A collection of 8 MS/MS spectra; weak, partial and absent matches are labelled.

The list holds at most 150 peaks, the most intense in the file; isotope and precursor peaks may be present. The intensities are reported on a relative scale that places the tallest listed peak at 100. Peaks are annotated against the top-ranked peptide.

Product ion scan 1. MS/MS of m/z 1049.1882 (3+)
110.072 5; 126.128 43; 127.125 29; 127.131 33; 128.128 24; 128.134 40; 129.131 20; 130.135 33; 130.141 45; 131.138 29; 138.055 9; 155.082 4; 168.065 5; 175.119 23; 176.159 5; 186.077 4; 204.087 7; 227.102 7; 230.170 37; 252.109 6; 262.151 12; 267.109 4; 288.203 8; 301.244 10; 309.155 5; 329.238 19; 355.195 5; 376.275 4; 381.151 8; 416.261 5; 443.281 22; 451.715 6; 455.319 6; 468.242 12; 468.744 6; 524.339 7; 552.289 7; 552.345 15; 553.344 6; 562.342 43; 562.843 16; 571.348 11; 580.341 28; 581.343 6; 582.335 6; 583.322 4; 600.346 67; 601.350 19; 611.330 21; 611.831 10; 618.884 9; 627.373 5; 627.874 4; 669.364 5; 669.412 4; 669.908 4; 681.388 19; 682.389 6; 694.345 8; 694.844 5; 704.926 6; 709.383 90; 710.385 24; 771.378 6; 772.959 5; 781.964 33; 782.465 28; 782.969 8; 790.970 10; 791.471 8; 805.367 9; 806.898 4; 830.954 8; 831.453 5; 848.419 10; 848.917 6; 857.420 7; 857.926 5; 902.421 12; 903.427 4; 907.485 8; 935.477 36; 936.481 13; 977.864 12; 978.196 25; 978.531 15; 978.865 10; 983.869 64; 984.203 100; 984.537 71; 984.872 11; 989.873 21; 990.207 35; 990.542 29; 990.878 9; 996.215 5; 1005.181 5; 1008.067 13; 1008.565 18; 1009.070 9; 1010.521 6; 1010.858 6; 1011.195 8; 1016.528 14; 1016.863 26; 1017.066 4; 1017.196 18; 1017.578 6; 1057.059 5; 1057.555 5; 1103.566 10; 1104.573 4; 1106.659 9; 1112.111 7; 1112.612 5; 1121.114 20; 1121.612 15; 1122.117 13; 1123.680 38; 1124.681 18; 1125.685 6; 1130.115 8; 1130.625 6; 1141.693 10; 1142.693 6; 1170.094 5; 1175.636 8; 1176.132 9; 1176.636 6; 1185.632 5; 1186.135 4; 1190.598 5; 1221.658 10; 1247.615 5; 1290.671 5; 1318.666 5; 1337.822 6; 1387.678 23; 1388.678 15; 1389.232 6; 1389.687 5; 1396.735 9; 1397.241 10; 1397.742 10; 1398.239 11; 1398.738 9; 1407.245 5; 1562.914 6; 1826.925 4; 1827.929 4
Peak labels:
y1	175.119
y2	288.203
y3	416.261
y5	600.346
y8	1221.658
y8^2+	611.330
y13^2+	830.954
b1	329.238
b2	443.281
b3	580.341
b4	709.383
b4^2+	355.195
b6	935.477
b6^2+	468.242
b8	1103.566
b8^2+	552.289
b9	1190.598
b10	1247.615
b11	1318.666
y5-H2O	582.335
y5-NH3	583.322
y6-H3PO4	669.364
y8-H3PO4	1123.680
y8-H3PO4^2+	562.342
y9-H3PO4^2+	618.884
y10-H3PO4^2+	669.412
y11-H3PO4^2+	704.926
y13-H3PO4	1562.914
y13-H3PO4^2+	781.964
y19-H3PO4^2+	1057.059
y21-H3PO4^2+	1170.094
b12-H3PO4	1387.678
b12-H3PO4^2+	694.345
b14-H3PO4^2+	771.378
b15-H3PO4^2+	806.898
b16-H3PO4^2+	857.420
b17-H3PO4	1826.925
a1	301.244
a3	552.345
a4	681.388
a6	907.485
parent-H3PO4^3+	1016.528
internal PG	155.082
internal EP	227.102
internal NH	252.109
internal HE	267.109
internal NHE	381.151
internal PK[TMT6plex]	455.319
Imm-H	110.072
cleaved tag	230.170
reporter ion	126.128
reporter ion	127.125
reporter ion	127.131
reporter ion	128.128
reporter ion	128.134
reporter ion	129.131
reporter ion	130.135
reporter ion	130.141
reporter ion	131.138
b6^2+ M+1	468.744
a3 M+1	553.344
y8-H3PO4^2+ M+1	562.843
b3 M+1	581.343
y5 M+1	601.350
y8^2+ M+1	611.831
y10-H3PO4^2+ M+1	669.908
a4 M+1	682.389
b12-H3PO4^2+ M+1	694.844
b4 M+1	710.385
y13-H3PO4^2+ M+1	782.465
y13-H3PO4^2+ M+2	782.969
y13^2+ M+1	831.453
b16-H3PO4^2+ M+1	857.926
b6 M+1	936.481
parent-H3PO4^3+ M+1	1016.863
parent-H3PO4^3+ M+2	1017.196
y19-H3PO4^2+ M+1	1057.555
b8 M+1	1104.573
y8-H3PO4 M+1	1124.681
y8-H3PO4 M+2	1125.685
b12-H3PO4 M+1	1388.678
b12-H3PO4 M+2	1389.687
b17-H3PO4 M+1	1827.929
Rank 1: [TMT6plex]-VNHEPEPASGAS[Phospho]PGATIPK[TMT6plex]S[Phospho]PSQLR (prob. 99%)

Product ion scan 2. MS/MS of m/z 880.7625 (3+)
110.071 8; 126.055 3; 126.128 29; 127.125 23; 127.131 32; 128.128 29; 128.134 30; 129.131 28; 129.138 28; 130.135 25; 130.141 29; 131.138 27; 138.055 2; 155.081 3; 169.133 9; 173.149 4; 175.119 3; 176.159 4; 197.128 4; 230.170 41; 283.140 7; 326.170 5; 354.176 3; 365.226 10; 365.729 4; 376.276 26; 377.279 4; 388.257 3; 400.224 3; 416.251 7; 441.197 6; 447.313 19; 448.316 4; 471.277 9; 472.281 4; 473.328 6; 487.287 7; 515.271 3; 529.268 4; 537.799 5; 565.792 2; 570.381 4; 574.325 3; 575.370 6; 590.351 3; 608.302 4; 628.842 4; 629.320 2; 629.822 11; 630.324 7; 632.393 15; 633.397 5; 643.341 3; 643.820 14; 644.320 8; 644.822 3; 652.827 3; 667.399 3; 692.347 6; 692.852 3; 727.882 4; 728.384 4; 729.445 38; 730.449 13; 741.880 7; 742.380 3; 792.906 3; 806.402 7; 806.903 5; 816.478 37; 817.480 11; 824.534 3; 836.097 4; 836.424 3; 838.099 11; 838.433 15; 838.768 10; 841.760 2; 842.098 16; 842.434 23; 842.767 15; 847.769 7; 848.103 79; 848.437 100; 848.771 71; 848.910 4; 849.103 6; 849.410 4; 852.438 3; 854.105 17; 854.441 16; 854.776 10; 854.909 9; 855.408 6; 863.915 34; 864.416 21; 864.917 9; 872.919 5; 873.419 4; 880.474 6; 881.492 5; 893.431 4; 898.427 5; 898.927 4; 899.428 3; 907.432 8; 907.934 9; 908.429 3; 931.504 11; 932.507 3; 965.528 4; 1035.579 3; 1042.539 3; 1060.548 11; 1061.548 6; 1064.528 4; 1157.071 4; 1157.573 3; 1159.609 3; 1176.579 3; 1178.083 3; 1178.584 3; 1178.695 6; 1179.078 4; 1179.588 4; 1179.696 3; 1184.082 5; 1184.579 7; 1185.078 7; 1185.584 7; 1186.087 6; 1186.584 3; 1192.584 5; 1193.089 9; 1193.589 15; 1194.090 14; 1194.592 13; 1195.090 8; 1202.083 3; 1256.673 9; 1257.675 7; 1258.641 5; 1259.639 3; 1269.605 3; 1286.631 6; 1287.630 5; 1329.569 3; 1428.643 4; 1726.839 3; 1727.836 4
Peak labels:
y1	376.276
y2	447.313
y3	575.370
y4	632.393
y5	729.445
y5^2+	365.226
y6	816.478
y7	931.504
y8	1060.548
y9	1159.609
y10	1256.673
y10^2+	628.842
b1	416.251
b2	487.287
b3	574.325
y8-H2O	1042.539
b4-H3PO4	643.341
b5-H3PO4^2+	400.224
b7-H3PO4^2+	529.268
b9-H3PO4^2+	608.302
b10-H3PO4	1286.631
b10-H3PO4^2+	643.820
b11-H3PO4^2+	692.347
b12-H3PO4^2+	741.880
b13-H3PO4^2+	806.402
b14-H3PO4^2+	863.915
b15-H3PO4^2+	907.432
a1	388.257
parent-H3PO4^3+	848.103
internal PG	155.081
internal PV-CO	169.133
internal PV	197.128
internal PGQ	283.140
internal PVE	326.170
internal PGQA	354.176
internal PVED	441.197
cleaved tag	230.170
reporter ion	126.128
reporter ion	127.125
reporter ion	127.131
reporter ion	128.128
reporter ion	128.134
reporter ion	129.131
reporter ion	129.138
reporter ion	130.135
reporter ion	130.141
reporter ion	131.138
y5^2+ M+1	365.729
y1 M+1	377.279
y2 M+1	448.316
y4 M+1	633.397
b10-H3PO4^2+ M+1	644.320
b10-H3PO4^2+ M+2	644.822
b11-H3PO4^2+ M+1	692.852
y5 M+1	730.449
b12-H3PO4^2+ M+1	742.380
b13-H3PO4^2+ M+1	806.903
y6 M+1	817.480
parent-H3PO4^3+ M+1	848.437
parent-H3PO4^3+ M+2	848.771
parent-H3PO4^3+ M+3	849.103
b14-H3PO4^2+ M+1	864.416
b14-H3PO4^2+ M+2	864.917
b15-H3PO4^2+ M+1	907.934
b15-H3PO4^2+ M+2	908.429
y7 M+1	932.507
y8 M+1	1061.548
y10 M+1	1257.675
b10-H3PO4 M+1	1287.630
Rank 1: [TMT6plex]-WASS[Phospho]REETGAPVEDSPGQAK[TMT6plex] (prob. 80%) / [TMT6plex]-WAS[Phospho]SREETGAPVEDSPGQAK[TMT6plex] (prob. 15%)

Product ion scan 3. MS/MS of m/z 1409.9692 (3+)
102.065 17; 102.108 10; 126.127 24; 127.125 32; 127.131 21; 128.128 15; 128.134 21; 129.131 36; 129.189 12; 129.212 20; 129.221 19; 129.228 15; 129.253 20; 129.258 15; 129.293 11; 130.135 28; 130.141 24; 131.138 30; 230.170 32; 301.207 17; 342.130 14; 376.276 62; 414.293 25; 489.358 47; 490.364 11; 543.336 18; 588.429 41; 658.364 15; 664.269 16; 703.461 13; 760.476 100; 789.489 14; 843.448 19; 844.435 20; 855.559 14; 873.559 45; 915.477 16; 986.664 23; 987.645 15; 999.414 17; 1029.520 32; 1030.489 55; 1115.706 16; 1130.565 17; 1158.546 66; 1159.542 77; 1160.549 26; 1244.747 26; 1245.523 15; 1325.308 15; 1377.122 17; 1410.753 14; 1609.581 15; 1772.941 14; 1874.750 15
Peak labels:
y1	376.276
y2	489.358
y3	588.429
y4	703.461
y5	760.476
y6	873.559
y7	986.664
y8	1115.706
y9	1244.747
b1	301.207
b2	414.293
b3	543.336
b6	843.448
b8	1029.520
b9	1158.546
y6-H2O	855.559
internal DEP	342.130
cleaved tag	230.170
reporter ion	126.127
reporter ion	127.125
reporter ion	127.131
reporter ion	128.128
reporter ion	128.134
reporter ion	129.131
reporter ion	130.135
reporter ion	130.141
reporter ion	131.138
y2 M+1	490.364
b9 M+1	1159.542
b9 M+2	1160.549
Rank 1: [TMT6plex]-ALENGEADEPS[Phospho]FSDPEDFVDDVS[Phospho]EEELLGDVLK[TMT6plex] (prob. 40%) / [TMT6plex]-ALENGEADEPSFS[Phospho]DPEDFVDDVS[Phospho]EEELLGDVLK[TMT6plex] (prob. 30%) / [TMT6plex]-ALENGEADEPS[Phospho]FS[Phospho]DPEDFVDDVSEEELLGDVLK[TMT6plex] (prob. 20%)

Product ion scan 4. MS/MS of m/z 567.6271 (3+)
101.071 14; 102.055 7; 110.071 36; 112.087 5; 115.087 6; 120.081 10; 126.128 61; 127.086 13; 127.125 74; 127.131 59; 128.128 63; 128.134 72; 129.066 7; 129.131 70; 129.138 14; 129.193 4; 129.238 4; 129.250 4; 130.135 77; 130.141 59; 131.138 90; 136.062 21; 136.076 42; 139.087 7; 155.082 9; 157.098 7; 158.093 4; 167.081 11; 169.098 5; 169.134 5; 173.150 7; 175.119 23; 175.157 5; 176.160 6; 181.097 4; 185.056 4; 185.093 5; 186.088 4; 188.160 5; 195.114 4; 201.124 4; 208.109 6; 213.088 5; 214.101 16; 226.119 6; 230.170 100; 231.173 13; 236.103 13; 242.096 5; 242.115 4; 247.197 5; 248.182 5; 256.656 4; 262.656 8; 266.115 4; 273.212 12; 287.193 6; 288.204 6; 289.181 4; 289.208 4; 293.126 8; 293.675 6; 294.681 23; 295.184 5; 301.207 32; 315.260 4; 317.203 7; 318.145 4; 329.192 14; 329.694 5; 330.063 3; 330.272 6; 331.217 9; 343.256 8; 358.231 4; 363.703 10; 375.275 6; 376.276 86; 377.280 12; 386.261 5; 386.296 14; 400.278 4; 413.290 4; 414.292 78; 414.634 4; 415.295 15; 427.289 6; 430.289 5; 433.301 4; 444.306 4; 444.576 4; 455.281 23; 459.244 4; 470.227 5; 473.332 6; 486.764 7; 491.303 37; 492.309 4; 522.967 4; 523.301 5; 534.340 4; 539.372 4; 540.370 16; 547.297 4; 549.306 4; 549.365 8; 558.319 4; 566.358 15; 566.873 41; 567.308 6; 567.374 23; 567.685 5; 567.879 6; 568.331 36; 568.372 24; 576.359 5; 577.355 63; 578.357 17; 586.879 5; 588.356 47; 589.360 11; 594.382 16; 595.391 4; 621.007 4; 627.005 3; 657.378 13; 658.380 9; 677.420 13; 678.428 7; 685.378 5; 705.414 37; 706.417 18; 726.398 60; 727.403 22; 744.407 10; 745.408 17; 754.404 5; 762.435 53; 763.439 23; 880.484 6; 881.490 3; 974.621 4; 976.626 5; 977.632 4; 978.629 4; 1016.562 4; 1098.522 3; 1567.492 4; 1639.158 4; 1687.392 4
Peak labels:
y1	376.276
y2	491.303
y3	588.356
y3^2+	294.681
y6^2+	470.227
b1	301.207
b2	414.292
b3	577.355
b4	705.414
b5	762.435
y4-H3PO4	657.378
y4-H3PO4^2+	329.192
y5-H3PO4	744.407
b5-NH3	745.408
a1	273.212
a2	386.296
a3	549.365
a4	677.420
internal GP-CO	127.086
internal GP	155.082
internal PS-CO	157.098
internal QG-CO	158.093
internal PS-H2O	167.081
internal PS	185.093
internal QG	186.088
internal PD	213.088
internal GPS	242.115
Imm-Q	101.071
Imm-Y	136.076
cleaved tag	230.170
reporter ion	126.128
reporter ion	127.125
reporter ion	127.131
reporter ion	128.128
reporter ion	128.134
reporter ion	129.131
reporter ion	129.138
reporter ion	130.135
reporter ion	130.141
reporter ion	131.138
cleaved tag M+1	231.173
y3^2+ M+1	295.184
y4-H3PO4^2+ M+1	329.694
y1 M+1	377.280
b2 M+1	415.295
y2 M+1	492.309
b3 M+1	578.357
y3 M+1	589.360
y4-H3PO4 M+1	658.380
a4 M+1	678.428
b4 M+1	706.417
b5 M+1	763.439
Rank 1: [TMT6plex]-AIYQGPSS[Phospho]PDK[TMT6plex] (prob. 98%)

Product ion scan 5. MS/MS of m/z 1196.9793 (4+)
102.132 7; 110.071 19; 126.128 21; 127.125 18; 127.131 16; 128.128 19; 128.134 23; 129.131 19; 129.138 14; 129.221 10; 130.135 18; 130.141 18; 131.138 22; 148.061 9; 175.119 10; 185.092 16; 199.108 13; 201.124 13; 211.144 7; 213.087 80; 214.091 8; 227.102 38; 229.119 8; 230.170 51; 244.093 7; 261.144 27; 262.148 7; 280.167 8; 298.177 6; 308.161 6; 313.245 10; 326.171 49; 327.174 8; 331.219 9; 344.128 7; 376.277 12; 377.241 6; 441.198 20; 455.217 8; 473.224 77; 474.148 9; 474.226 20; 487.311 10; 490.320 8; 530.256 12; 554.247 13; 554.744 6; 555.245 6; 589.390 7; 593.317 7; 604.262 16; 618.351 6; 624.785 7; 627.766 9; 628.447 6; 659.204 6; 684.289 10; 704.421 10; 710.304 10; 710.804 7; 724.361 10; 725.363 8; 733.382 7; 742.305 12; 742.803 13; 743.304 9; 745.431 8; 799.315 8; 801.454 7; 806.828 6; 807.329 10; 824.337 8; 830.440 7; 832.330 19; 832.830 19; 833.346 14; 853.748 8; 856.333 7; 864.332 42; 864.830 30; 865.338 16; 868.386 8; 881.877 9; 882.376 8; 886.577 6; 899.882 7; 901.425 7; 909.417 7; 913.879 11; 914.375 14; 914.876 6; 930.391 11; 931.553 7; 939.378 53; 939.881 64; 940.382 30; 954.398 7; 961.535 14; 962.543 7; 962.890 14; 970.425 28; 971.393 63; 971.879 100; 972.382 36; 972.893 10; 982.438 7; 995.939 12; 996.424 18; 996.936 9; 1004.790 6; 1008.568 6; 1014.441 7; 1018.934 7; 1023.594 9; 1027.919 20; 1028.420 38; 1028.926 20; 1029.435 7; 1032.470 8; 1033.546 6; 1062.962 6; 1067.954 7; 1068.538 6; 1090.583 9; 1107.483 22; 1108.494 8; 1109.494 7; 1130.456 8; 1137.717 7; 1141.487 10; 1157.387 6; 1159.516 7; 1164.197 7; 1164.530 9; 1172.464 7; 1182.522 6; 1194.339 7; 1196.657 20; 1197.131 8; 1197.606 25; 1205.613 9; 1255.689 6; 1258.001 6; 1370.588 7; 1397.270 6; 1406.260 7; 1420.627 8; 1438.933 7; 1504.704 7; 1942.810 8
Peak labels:
y1	148.061
y2	261.144
y4	473.224
y5	604.262
y6	961.535
y7	1090.583
y8	1205.613
b1	377.241
b3	593.317
b4	724.361
b6	970.425
b7	1107.483
b7^2+	554.247
b8^2+	627.766
b11^2+	742.305
b12^2+	806.828
b13^2+	864.332
b14^2+	913.879
b15^2+	971.393
b16^2+	1027.919
y4-H2O	455.217
y11-H3PO4	1504.704
b16-H2O^2+	1018.934
parent-H3PO4^4+	1172.464
internal DGA	244.093
internal DLP	326.171
internal MPD	344.128
internal PEVD	441.198
internal EK[TMT6plex]M	618.351
internal DEK[TMT6plex]M	733.382
Imm-H	110.071
cleaved tag	230.170
reporter ion	126.128
reporter ion	127.125
reporter ion	127.131
reporter ion	128.128
reporter ion	128.134
reporter ion	129.131
reporter ion	129.138
reporter ion	130.135
reporter ion	130.141
reporter ion	131.138
y2 M+1	262.148
internal DLP M+1	327.174
y4 M+1	474.226
b7^2+ M+1	554.744
b7^2+ M+2	555.245
b4 M+1	725.363
b11^2+ M+1	742.803
b11^2+ M+2	743.304
b12^2+ M+1	807.329
b13^2+ M+1	864.830
b13^2+ M+2	865.338
b14^2+ M+1	914.375
b14^2+ M+2	914.876
y6 M+1	962.543
b16^2+ M+1	1028.420
b16^2+ M+2	1028.926
b16^2+ M+3	1029.435
b7 M+1	1108.494
b7 M+2	1109.494
Rank 1: [TMT6plex]-FSEMMDHM[Oxidation]GGDEDVDLPEVDGADDDSQDS[Phospho]DDEK[TMT6plex]MPDLE (prob. 60%) / [TMT6plex]-FSEMMDHM[Oxidation]GGDEDVDLPEVDGADDDS[Phospho]QDSDDEK[TMT6plex]MPDLE (prob. 30%)

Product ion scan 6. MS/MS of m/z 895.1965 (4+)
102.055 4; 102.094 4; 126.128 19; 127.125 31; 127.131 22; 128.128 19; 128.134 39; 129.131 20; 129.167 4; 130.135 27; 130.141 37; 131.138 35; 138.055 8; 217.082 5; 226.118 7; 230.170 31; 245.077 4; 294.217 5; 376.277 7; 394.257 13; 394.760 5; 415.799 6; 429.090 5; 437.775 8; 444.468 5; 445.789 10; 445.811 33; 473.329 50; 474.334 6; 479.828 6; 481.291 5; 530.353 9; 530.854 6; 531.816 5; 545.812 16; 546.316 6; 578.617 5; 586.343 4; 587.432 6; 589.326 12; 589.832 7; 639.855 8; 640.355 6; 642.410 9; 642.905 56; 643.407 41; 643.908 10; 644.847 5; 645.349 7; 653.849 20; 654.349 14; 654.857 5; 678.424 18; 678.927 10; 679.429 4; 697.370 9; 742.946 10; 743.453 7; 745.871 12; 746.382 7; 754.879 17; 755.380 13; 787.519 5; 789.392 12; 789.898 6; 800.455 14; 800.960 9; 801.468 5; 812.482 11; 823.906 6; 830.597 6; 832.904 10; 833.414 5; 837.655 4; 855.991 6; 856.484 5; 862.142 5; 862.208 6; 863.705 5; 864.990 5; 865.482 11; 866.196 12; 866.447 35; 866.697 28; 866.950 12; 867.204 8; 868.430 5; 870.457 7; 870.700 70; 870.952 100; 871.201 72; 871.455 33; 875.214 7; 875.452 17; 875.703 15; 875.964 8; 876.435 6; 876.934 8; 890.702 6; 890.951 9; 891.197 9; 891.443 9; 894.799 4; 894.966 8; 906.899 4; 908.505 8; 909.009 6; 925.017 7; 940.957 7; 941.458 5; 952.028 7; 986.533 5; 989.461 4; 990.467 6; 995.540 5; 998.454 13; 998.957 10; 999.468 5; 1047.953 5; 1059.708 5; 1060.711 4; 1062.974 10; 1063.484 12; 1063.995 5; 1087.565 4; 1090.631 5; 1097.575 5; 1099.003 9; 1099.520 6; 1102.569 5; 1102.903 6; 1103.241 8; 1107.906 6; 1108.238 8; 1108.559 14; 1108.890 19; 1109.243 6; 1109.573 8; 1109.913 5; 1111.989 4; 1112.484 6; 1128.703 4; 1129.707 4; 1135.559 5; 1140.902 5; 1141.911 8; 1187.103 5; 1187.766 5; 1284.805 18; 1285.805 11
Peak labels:
y1	376.277
y2	473.329
y3	830.597
y3^2+	415.799
y4^2+	479.828
y5	1059.708
y5^2+	530.353
y6	1187.766
y7	1284.805
y7^2+	642.905
y8^2+	678.424
y9^2+	742.946
y10^2+	800.455
y11^2+	864.990
y12^2+	908.505
y13^2+	952.028
b1	587.432
b1^2+	294.217
b3	787.519
b3^2+	394.257
b4^2+	437.775
b5^2+	481.291
b6	1090.631
b6^2+	545.812
b7^2+	589.326
b8^2+	653.849
b9^2+	697.370
b10^2+	754.879
b16^2+	1111.989
y11-H2O^2+	855.991
y14-H3PO4^2+	986.533
y16-H3PO4^2+	1087.565
b8-H2O^2+	644.847
b8-NH3^2+	645.349
b10-H2O^2+	745.871
b11-H3PO4^2+	789.392
b12-H3PO4^2+	832.904
b13-H3PO4^2+	876.435
b14-H3PO4^2+	940.957
b15-H3PO4^2+	998.454
b16-H3PO4^2+	1062.974
parent-H3PO4^4+	870.700
parent-H2O^4+	890.702
parent-NH3^4+	890.951
internal ES	217.082
internal PQ	226.118
internal ED	245.077
internal PQTQK[TMT6plex]	812.482
Imm-E	102.055
cleaved tag	230.170
reporter ion	126.128
reporter ion	127.125
reporter ion	127.131
reporter ion	128.128
reporter ion	128.134
reporter ion	129.131
reporter ion	130.135
reporter ion	130.141
reporter ion	131.138
b3^2+ M+1	394.760
y2 M+1	474.334
y5^2+ M+1	530.854
b6^2+ M+1	546.316
b7^2+ M+1	589.832
y7^2+ M+1	643.407
y7^2+ M+2	643.908
b8^2+ M+1	654.349
b8^2+ M+2	654.857
y8^2+ M+1	678.927
y8^2+ M+2	679.429
y9^2+ M+1	743.453
b10^2+ M+1	755.380
b11-H3PO4^2+ M+1	789.898
y10^2+ M+1	800.960
y10^2+ M+2	801.468
parent-H3PO4^4+ M+1	870.952
parent-H3PO4^4+ M+2	871.201
parent-H3PO4^4+ M+3	871.455
b13-H3PO4^2+ M+1	876.934
parent-NH3^4+ M+1	891.197
parent-NH3^4+ M+2	891.443
y12^2+ M+1	909.009
b14-H3PO4^2+ M+1	941.458
b15-H3PO4^2+ M+1	998.957
y5 M+1	1060.711
b16-H3PO4^2+ M+1	1063.484
b16-H3PO4^2+ M+2	1063.995
b16^2+ M+1	1112.484
y7 M+1	1285.805
Rank 1: [TMT6plex]-K[TMT6plex]AESSESESDS[Phospho]SSEDEAPQTQK[TMT6plex]PK[TMT6plex] (prob. 85%) / [TMT6plex]-K[TMT6plex]AESSESESDSS[Phospho]SEDEAPQTQK[TMT6plex]PK[TMT6plex] (prob. 10%)

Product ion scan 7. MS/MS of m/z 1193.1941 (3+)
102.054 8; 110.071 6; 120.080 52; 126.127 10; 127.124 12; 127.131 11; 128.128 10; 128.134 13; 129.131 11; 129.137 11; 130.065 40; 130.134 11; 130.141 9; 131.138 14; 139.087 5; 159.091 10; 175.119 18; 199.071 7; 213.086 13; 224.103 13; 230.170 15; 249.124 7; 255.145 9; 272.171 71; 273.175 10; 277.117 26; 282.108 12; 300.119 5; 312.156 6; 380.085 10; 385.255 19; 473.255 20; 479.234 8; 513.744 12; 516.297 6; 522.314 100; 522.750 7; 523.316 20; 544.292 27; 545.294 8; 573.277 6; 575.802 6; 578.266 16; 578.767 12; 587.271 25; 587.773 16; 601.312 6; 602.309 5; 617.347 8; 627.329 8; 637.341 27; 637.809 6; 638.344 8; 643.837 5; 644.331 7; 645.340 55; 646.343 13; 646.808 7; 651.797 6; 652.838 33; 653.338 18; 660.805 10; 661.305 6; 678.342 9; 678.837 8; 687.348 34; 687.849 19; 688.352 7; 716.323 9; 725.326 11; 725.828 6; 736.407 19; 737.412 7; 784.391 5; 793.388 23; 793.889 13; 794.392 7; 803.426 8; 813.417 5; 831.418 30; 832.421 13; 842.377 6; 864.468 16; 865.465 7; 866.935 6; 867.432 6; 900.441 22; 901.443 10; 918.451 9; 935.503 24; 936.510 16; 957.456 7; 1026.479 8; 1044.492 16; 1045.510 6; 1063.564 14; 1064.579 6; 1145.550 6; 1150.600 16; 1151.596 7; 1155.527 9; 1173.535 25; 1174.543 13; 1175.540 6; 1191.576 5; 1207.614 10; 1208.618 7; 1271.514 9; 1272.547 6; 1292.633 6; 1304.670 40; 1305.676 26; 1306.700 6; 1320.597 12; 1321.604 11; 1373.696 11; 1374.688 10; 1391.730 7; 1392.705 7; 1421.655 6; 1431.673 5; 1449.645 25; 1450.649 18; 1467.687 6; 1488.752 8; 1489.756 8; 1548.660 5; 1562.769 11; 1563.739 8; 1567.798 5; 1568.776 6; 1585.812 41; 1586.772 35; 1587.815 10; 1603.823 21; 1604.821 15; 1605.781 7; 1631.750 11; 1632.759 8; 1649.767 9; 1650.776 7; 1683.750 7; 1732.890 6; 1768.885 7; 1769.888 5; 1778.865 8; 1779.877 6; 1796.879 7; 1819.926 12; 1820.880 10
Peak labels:
y1	175.119
y2	272.171
y3	385.255
y4	522.314
y5	637.341
y6	736.407
y7	864.468
y8	935.503
y9	1063.564
y10	1150.600
y10^2+	575.802
y11	1207.614
y12	1304.670
y12^2+	652.838
y15	1683.750
y15^2+	842.377
b3	473.255
b4	544.292
b5	645.340
b6	831.418
b7	918.451
b10	1271.514
y2-NH3	255.145
y12-H2O^2+	643.837
y12-NH3^2+	644.331
y13-H3PO4	1373.696
y13-H3PO4^2+	687.348
y15-H3PO4^2+	793.388
b5-H2O	627.329
b7-H2O	900.441
b8-H2O	957.456
b9-H3PO4	1044.492
b10-H3PO4	1173.535
b11-H3PO4	1320.597
b12-H3PO4	1449.645
b14-H3PO4	1649.767
a4	516.297
a5	617.347
a6	803.426
internal PD	213.086
internal EF-CO	249.124
internal EF	277.117
internal PDS[Phospho]	380.085
Imm-E	102.054
Imm-H	110.071
Imm-F	120.080
Imm-W	159.091
cleaved tag	230.170
reporter ion	126.127
reporter ion	127.124
reporter ion	127.131
reporter ion	128.128
reporter ion	128.134
reporter ion	129.131
reporter ion	129.137
reporter ion	130.134
reporter ion	130.141
reporter ion	131.138
y2 M+1	273.175
y4 M+1	523.316
b4 M+1	545.294
y5 M+1	638.344
b5 M+1	646.343
y12^2+ M+1	653.338
y13-H3PO4^2+ M+1	687.849
y13-H3PO4^2+ M+2	688.352
y6 M+1	737.412
y15-H3PO4^2+ M+1	793.889
y15-H3PO4^2+ M+2	794.392
b6 M+1	832.421
y7 M+1	865.465
b7-H2O M+1	901.443
y8 M+1	936.510
y10 M+1	1151.596
b10-H3PO4 M+1	1174.543
b10-H3PO4 M+2	1175.540
y11 M+1	1208.618
y12 M+1	1305.676
b11-H3PO4 M+1	1321.604
y13-H3PO4 M+1	1374.688
b12-H3PO4 M+1	1450.649
b14-H3PO4 M+1	1650.776
Rank 1: [TMT6plex]-GGEATWSGS[Phospho]EFEISFPDS[Phospho]PGSQAQVDHLPR (prob. 80%) / [TMT6plex]-GGEATWS[Phospho]GSEFEISFPDS[Phospho]PGSQAQVDHLPR (prob. 15%)

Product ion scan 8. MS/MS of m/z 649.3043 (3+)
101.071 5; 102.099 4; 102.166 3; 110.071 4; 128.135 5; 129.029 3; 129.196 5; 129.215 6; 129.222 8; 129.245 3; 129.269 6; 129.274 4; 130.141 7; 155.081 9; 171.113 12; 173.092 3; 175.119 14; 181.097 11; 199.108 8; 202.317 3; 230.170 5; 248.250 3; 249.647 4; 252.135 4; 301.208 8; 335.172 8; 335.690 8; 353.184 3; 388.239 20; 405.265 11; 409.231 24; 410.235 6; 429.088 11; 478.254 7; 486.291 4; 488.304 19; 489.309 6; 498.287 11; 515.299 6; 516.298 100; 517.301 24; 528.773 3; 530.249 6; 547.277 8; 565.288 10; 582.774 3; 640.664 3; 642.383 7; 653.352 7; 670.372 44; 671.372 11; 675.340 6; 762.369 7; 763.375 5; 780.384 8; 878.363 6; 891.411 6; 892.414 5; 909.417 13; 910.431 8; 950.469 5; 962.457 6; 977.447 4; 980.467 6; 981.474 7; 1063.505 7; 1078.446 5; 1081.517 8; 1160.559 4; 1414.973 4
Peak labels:
y1	175.119
y3	409.231
y7	878.363
b1	301.208
b2	388.239
b3	516.298
b5	670.372
y4-H3PO4	478.254
y5-H3PO4	565.288
y7-H3PO4	780.384
y8-H3PO4	909.417
y9-H3PO4	980.467
b3-H2O	498.287
b5-NH3	653.352
a3	488.304
internal PG	155.081
internal PT-CO	171.113
internal TA	173.092
internal PT-H2O	181.097
internal PT	199.108
internal PGP	252.135
internal PGPT	353.184
Imm-Q	101.071
Imm-H	110.071
cleaved tag	230.170
reporter ion	128.135
reporter ion	130.141
y3 M+1	410.235
a3 M+1	489.309
b3 M+1	517.301
b5 M+1	671.372
y9-H3PO4 M+1	981.474
Rank 1: [TMT6plex]-ASQPGPTAESQSS[Phospho]PHR (prob. 95%)

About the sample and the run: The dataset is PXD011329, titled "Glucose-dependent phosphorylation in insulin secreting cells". Organism(s): Rattus norvegicus. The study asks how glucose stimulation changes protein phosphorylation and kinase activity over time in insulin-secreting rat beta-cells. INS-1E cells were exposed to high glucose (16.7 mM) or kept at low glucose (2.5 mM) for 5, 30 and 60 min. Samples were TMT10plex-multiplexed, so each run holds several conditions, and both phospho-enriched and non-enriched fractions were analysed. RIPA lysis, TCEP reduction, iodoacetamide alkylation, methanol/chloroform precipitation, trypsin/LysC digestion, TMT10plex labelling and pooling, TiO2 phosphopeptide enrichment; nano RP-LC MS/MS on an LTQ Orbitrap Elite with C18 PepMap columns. Digest: trypsin. For these measurements the instrument was LTQ Orbitrap Elite.